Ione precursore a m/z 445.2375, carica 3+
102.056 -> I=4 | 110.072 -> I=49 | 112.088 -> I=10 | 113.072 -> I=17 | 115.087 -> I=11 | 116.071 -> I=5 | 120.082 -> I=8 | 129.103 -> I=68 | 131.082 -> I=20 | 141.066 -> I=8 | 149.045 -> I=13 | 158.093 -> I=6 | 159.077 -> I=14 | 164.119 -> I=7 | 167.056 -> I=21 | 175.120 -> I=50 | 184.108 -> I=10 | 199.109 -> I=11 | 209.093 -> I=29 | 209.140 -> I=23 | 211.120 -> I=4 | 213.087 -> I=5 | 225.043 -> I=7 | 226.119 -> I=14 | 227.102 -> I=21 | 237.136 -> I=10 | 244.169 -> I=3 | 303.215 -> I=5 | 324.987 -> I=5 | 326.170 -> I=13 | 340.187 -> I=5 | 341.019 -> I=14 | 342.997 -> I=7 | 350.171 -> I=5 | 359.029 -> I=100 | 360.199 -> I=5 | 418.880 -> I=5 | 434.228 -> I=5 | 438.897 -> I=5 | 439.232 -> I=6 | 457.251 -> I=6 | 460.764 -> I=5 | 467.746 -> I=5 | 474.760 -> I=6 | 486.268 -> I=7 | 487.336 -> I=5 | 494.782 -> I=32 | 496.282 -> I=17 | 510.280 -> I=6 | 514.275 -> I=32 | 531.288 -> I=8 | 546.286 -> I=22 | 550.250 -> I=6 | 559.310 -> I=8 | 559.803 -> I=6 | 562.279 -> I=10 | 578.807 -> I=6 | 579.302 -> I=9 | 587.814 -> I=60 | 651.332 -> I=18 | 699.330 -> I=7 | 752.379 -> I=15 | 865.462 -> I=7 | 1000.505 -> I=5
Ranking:
1. NKPEITHGGPQR	0.99
Chemical formula: C56H92N20O18 | Mass error: +0.6 ppm | Share of listed intensity explained: 30% | Cleavages seen: 8 of 11 | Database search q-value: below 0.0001 | Precursor neutral mass: 1332.691 Da | Order not fixed by the main ion series: N1-K2, P3-E4, P10-Q11
Fragment annotation: 175.120: y1, 110.072: immonium H, 514.275: y5, 546.286: y10++, 651.332: y6, 113.072: b2-H2O++, 752.379: y7, 226.119: b2-NH3, 326.170: y6++, 112.088: immonium R-NH3, 865.462: y8, 158.093: y1-NH3, 439.232: b8++, 457.251: y4, 340.187: int(PEI), 467.746: b9++, 102.056: immonium E

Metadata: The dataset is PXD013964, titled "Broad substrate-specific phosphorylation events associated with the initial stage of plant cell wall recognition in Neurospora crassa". Source organism: Neurospora crassa. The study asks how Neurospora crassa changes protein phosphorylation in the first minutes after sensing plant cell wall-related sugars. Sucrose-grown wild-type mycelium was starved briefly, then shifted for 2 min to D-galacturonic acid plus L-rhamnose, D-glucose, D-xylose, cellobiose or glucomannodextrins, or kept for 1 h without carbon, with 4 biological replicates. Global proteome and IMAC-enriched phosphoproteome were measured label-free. Digested with trypsin. Run on Q Exactive.